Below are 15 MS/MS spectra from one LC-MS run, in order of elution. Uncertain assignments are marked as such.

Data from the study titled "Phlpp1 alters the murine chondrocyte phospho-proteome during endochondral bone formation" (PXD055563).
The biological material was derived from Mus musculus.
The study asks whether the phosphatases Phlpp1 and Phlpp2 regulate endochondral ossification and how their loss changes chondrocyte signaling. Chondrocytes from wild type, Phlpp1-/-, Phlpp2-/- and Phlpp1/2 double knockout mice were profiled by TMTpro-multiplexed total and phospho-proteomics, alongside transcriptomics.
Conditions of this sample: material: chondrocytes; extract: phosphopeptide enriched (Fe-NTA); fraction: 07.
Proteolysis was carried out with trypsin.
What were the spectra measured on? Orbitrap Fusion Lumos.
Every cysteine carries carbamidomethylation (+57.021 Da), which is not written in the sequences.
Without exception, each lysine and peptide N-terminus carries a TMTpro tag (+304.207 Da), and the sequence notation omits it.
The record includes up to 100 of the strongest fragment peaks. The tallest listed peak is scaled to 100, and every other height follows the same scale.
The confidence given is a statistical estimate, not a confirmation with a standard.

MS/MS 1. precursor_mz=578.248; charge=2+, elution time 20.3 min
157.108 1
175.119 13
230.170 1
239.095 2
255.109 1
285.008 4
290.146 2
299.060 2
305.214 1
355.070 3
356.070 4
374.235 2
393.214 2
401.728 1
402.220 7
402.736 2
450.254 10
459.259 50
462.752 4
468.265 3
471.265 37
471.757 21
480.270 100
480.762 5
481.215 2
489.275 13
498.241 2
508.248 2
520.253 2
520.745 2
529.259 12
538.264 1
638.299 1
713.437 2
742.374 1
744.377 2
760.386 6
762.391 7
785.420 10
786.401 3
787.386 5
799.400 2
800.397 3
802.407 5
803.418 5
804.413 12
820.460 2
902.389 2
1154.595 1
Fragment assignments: no ion series assigned
Top hit: no reliable match

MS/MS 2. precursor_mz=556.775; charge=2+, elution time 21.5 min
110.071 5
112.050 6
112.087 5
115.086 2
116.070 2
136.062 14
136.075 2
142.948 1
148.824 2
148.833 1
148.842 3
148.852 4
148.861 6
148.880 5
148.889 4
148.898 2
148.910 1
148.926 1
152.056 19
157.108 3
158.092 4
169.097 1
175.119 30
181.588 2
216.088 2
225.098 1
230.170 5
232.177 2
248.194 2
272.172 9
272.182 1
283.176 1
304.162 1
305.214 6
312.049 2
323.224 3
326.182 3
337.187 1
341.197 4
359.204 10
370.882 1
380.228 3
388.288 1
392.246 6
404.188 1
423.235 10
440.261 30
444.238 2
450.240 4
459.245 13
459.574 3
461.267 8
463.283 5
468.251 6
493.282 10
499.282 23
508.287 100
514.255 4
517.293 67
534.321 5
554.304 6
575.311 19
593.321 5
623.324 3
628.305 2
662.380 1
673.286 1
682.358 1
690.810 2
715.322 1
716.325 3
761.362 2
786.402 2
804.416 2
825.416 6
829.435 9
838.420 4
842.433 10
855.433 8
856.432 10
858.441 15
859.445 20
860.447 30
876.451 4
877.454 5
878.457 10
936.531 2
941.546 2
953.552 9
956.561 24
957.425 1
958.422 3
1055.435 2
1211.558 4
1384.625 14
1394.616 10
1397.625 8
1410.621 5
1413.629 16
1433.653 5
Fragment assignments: 440.261 y4 | 175.119 y1 | 575.311 b3-H3PO4 | 423.235 y4-NH3 | 461.267 b2-H3PO4 | 554.304 y5 | 392.246 b1 | 305.214 cleaved tag | 112.087 imm. R-NH3 | 158.092 y1-NH3 | 326.182 y3-NH3 | 623.324 y6-H3PO4 | 157.108 y1-H2O | 673.286 b3
Top hit: SS[+79.9663]NPPAR, 0.35 / SS[+79.9663]NPAPR, 0.20 / something unlisted, 0.45
Another sequence also explains some of the peaks.

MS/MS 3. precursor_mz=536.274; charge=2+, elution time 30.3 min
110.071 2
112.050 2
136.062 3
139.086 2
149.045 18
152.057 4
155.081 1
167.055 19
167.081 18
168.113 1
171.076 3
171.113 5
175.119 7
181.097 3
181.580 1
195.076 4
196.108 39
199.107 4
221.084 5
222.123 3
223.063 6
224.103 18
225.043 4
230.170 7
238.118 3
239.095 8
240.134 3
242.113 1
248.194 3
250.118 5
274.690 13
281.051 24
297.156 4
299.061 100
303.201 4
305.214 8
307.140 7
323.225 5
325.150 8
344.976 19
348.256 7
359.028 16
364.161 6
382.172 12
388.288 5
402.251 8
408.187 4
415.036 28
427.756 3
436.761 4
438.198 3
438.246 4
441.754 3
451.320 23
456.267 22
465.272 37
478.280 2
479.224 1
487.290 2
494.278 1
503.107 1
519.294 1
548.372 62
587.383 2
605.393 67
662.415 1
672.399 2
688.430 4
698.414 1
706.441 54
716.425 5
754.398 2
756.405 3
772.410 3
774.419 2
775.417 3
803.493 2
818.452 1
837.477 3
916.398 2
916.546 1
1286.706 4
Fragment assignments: no ion series assigned
Top hit: no reliable match

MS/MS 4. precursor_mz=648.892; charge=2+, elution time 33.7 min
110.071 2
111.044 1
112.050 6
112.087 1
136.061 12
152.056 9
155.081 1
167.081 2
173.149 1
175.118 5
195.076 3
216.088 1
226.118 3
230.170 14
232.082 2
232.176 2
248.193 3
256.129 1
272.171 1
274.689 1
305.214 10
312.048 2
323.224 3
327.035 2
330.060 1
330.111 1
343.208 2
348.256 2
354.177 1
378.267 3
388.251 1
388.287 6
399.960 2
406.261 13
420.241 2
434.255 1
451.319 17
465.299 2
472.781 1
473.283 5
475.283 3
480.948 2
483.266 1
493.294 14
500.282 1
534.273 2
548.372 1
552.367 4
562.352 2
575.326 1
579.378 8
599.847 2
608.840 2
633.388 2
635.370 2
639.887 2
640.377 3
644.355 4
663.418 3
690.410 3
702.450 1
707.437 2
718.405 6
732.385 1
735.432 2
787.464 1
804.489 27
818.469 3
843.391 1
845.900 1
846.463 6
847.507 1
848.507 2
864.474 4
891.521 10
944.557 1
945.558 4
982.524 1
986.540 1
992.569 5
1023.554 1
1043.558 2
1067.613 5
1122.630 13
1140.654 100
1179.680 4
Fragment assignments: no ion series assigned
Top hit: no confident match

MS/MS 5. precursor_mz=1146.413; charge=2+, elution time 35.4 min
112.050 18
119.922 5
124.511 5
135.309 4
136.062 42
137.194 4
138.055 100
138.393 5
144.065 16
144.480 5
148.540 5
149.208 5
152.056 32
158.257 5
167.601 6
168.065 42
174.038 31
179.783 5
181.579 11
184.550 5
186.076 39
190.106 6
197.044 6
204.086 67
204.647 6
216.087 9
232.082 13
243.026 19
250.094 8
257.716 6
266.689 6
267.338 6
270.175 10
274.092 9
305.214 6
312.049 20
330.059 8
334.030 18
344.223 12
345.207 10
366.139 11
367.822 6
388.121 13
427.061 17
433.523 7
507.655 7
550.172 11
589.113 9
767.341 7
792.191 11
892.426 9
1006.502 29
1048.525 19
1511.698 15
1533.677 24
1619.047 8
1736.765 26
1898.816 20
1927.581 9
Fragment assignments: no ion series assigned
Top hit: no peptide assigned

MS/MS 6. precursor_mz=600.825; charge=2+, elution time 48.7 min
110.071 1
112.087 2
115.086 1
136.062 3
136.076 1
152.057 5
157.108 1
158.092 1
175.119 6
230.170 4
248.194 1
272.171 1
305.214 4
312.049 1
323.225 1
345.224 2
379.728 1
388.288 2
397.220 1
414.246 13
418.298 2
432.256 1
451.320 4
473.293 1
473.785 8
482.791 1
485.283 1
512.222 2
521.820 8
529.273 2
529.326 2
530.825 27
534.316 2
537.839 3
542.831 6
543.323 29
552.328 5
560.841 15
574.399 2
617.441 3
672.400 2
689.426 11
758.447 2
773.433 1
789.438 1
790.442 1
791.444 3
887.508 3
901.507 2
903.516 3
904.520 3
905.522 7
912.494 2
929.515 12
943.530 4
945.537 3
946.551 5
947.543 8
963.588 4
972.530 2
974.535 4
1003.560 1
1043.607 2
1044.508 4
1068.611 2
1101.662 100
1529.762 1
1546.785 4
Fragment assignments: 414.246 y4-H3PO4 | 689.426 b3 | 175.119 y1 | 305.214 cleaved tag | 758.447 b4-H3PO4 | 418.298 b1 | 345.224 y3 | 672.400 b3-NH3 | 574.399 b2 | 529.273 y5-H3PO4 | 112.087 imm. R-NH3 | 512.222 y4 | 157.108 y1-H2O | 158.092 y1-NH3 | 379.728 b4-H3PO4²⁺
Top hit: LRDS[+79.9663]LGR, 0.75 / something unlisted, 0.25

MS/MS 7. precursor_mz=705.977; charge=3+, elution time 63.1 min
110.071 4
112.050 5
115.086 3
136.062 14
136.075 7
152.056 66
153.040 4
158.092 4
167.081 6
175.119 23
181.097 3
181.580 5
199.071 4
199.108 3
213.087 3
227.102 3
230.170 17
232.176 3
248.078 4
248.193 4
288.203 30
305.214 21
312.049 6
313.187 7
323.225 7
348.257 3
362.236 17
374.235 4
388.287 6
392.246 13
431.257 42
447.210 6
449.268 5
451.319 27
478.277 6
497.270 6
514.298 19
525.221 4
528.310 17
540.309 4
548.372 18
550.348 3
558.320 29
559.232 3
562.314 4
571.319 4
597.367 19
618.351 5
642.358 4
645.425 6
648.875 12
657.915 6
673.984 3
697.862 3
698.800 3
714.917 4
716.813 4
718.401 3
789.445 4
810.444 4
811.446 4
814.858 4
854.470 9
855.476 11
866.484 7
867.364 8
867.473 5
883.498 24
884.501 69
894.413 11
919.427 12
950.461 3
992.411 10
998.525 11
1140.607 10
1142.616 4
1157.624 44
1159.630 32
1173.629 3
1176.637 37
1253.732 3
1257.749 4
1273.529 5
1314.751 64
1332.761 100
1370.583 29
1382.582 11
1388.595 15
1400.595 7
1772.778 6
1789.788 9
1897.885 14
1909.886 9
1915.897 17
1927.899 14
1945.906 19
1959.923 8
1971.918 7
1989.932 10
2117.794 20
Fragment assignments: no ion series assigned
Top hit: none found

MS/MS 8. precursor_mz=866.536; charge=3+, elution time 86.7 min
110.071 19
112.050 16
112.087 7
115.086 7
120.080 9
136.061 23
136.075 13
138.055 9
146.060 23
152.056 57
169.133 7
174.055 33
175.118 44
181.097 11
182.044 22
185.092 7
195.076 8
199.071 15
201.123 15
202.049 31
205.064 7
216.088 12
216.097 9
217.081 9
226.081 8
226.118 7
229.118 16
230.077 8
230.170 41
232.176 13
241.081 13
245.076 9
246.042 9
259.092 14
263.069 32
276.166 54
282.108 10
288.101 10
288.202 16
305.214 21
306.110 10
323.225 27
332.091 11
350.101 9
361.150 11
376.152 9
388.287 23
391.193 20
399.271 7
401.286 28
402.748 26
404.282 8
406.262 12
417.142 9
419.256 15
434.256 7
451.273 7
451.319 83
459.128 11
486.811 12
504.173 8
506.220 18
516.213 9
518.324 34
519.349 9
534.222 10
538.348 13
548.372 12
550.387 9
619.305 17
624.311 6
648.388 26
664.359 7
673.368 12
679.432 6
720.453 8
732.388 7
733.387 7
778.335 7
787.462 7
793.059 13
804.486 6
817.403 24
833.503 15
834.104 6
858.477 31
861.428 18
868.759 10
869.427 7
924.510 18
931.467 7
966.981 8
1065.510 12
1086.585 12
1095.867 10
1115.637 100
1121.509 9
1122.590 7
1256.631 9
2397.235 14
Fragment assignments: no ion series assigned
Top hit: unidentified

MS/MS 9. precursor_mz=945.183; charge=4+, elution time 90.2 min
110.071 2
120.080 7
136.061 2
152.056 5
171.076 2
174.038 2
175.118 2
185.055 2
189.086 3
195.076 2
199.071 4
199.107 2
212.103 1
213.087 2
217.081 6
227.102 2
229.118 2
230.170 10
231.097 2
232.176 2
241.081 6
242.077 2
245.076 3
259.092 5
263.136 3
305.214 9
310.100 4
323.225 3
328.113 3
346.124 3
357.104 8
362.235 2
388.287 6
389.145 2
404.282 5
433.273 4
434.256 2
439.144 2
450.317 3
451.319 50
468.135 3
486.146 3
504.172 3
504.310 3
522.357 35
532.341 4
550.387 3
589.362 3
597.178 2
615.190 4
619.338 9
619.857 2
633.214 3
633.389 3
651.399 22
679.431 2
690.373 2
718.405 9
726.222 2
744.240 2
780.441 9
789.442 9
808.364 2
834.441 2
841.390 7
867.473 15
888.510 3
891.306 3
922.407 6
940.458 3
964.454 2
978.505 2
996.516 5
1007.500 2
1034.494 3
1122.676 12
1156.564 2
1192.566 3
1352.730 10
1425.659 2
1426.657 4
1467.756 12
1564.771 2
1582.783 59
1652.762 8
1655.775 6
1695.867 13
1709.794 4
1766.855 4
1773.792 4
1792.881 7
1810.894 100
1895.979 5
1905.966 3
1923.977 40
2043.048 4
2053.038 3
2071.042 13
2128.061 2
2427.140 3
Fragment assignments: no ion series assigned
Top hit: none found

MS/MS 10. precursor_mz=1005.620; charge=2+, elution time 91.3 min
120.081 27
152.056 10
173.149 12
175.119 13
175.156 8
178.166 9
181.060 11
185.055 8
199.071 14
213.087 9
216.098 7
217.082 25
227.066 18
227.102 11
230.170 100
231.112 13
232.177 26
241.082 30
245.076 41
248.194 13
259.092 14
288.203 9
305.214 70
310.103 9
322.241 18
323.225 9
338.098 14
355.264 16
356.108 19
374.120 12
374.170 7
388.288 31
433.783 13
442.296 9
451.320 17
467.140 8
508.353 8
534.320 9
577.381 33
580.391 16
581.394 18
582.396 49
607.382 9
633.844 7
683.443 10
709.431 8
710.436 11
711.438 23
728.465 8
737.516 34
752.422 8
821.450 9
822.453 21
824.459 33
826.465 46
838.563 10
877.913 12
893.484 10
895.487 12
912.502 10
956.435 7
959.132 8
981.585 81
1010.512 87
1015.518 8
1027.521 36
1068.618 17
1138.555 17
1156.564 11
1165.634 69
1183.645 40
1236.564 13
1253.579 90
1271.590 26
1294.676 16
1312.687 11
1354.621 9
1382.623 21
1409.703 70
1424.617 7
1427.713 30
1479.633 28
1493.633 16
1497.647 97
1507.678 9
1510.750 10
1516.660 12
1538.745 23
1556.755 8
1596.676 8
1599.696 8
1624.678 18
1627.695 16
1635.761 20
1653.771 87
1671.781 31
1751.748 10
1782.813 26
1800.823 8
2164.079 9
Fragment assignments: no ion series assigned
Top hit: not identified

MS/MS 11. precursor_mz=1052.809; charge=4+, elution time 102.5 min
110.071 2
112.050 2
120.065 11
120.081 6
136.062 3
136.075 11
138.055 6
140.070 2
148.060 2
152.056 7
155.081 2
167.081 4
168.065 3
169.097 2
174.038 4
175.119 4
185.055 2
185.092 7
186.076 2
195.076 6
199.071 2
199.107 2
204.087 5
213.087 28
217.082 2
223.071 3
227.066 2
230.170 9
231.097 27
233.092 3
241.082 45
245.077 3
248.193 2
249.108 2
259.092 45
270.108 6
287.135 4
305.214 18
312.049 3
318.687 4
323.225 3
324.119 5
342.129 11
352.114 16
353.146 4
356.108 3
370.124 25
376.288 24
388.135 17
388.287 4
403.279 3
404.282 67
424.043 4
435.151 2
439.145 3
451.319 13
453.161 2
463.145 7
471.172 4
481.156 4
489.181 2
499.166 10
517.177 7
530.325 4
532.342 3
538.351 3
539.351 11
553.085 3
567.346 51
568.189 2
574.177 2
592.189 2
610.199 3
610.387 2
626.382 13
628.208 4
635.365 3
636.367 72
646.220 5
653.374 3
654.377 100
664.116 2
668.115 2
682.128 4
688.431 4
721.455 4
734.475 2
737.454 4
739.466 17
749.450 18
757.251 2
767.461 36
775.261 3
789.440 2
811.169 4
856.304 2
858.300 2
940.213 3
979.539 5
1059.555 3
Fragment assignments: no ion series assigned
Top hit: no confident match

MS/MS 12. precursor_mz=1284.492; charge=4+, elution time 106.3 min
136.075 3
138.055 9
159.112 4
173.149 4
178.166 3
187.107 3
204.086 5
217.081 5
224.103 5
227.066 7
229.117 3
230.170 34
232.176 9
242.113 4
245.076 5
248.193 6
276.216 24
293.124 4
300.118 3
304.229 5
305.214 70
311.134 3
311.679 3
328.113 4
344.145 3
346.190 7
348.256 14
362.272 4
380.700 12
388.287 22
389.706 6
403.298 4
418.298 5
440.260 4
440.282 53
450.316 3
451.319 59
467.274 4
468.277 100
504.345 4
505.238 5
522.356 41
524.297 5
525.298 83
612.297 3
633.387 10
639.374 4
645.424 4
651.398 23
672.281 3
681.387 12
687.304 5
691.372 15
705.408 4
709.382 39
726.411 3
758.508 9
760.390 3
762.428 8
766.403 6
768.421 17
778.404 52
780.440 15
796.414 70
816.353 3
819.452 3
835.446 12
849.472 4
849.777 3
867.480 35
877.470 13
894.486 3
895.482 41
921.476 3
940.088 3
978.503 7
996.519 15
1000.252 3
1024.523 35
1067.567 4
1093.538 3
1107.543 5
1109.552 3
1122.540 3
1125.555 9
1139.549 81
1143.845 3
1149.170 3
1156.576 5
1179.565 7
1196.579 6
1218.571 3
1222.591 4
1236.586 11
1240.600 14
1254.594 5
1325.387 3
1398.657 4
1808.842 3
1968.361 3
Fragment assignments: no ion series assigned
Top hit: none found

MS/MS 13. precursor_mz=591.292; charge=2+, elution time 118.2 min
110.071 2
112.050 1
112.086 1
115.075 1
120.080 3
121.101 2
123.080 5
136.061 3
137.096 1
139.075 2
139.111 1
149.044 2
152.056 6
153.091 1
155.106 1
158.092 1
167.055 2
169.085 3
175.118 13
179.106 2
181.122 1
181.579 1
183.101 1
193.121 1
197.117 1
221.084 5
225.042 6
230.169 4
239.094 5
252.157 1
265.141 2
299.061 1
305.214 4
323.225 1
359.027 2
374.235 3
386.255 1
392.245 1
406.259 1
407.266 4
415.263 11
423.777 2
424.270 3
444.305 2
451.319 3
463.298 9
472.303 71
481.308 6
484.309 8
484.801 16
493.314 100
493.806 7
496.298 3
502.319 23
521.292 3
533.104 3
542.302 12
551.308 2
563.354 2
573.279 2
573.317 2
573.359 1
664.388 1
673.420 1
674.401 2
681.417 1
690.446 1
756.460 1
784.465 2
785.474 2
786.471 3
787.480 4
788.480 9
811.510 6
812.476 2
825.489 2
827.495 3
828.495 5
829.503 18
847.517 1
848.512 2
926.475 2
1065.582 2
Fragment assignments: no ion series assigned
Top hit: no reliable match

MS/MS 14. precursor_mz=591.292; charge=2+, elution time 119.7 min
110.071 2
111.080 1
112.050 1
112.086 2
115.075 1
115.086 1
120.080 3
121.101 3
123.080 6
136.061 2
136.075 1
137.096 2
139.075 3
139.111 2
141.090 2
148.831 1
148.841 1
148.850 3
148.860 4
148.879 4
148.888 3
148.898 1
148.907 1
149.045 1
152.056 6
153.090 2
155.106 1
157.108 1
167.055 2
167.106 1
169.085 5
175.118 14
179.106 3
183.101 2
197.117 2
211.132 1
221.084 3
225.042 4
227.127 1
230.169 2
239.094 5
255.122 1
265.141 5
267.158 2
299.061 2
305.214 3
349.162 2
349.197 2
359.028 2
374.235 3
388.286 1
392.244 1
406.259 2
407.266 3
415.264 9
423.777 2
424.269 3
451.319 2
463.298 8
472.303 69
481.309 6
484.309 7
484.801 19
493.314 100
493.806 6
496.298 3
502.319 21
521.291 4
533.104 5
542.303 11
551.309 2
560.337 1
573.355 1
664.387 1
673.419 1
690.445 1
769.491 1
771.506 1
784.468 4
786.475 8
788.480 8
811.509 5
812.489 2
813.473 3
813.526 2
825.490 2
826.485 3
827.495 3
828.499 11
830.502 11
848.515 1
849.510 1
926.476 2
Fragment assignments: no ion series assigned
Top hit: not identified

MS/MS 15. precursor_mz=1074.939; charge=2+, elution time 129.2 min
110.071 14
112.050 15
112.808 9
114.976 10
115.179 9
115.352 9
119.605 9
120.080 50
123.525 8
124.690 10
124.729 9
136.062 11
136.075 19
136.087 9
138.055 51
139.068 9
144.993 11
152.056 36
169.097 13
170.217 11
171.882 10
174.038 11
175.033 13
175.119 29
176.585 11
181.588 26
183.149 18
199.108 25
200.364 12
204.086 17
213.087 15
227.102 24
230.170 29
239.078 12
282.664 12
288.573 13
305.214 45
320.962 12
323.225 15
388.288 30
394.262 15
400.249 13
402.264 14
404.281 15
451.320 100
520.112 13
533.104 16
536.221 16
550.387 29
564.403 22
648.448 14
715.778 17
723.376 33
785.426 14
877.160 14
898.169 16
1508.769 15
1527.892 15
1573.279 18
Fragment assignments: no ion series assigned
Top hit: unassigned